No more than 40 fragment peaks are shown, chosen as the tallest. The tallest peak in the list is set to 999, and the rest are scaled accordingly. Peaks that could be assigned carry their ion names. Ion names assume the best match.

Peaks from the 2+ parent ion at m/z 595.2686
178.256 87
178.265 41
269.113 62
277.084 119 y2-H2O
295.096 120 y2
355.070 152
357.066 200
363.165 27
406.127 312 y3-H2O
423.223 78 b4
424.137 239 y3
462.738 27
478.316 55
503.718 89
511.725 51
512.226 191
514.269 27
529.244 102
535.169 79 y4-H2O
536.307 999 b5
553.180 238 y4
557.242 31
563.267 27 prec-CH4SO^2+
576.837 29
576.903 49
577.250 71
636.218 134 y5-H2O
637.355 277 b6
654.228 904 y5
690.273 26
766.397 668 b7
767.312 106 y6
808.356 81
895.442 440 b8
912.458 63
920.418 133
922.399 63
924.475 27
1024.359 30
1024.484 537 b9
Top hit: LPPDITEEEM[+15.9949]
ID confidence: confident, 98%
Modifications: oxidation on M10
Chemical formula: C50H80N10O21S
Calculated monoisotopic mass: 1188.5220 Da
Mass error: +0.5 ppm
Intensity explained: 75%
Bond coverage: 6 of 9
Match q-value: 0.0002
Protein's organism: Homo sapiens
Order taken from the database: L1-D4

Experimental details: The sample was prepared from Homo sapiens. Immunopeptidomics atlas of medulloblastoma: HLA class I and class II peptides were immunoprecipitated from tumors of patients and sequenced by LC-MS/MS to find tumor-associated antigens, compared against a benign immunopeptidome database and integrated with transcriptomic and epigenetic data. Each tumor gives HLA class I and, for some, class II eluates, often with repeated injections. Recorded for this sample: material: brain tumor tissue; clinical group: medulloblastoma; extract: HLA class I immunoprecipitation (W6/32). The workflow contained no protease digestion step. Fragmentation was carried out by CID, with Orbitrap Fusion Lumos as the instrument.